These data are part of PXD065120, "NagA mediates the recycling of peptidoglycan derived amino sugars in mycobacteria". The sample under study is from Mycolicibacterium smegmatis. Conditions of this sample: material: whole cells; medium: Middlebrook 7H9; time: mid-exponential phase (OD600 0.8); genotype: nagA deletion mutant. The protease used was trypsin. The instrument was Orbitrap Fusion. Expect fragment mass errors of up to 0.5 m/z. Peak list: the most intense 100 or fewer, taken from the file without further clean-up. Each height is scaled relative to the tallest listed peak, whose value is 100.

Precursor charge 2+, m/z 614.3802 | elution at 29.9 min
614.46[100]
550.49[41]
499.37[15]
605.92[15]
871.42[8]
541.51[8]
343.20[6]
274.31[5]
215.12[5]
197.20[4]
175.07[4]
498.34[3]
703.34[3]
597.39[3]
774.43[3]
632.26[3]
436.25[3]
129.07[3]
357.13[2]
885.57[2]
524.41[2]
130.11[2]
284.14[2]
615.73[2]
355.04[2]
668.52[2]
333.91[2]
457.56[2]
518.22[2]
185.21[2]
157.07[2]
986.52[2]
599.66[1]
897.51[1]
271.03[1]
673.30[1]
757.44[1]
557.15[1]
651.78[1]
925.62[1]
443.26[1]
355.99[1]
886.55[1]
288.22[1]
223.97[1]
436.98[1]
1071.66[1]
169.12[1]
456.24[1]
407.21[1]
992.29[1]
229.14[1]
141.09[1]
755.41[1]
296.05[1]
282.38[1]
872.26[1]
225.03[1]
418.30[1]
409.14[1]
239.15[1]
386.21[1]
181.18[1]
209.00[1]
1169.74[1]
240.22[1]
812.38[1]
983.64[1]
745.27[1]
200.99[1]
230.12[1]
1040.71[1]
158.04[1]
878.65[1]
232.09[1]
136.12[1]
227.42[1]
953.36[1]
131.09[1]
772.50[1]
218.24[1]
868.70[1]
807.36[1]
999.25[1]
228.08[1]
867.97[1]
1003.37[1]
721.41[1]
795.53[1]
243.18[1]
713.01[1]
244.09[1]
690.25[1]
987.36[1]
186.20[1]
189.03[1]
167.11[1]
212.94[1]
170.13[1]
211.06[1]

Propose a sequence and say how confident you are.
RADIVLSGLRK
Probability: 99%
Alternatives: none

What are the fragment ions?
| m/z | ion |
|---|---|
| 673.30 | y6 |
| 885.57 | y8 |
| 443.26 | y8(2+) |
| 1071.66 | y10 |
| 343.20 | b3 |
| 668.52 | b6 |
| 925.62 | b9 |
| 541.51 | b10(2+) |
| 897.51 | a9 |
| 886.55 | y8 M+1 |

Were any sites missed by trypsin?
The sequence shows 2: after R1 and R10.

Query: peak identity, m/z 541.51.
The ion observed at m/z 541.51 is b10(2+). It represents the first 10 residues (RADIVLSGLR), charge 2+.

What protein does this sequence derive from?
FHA domain containing protein (MSMEI_1595, I7FGU0), residues 43 to 53.

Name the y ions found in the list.
y6, y8 and y10.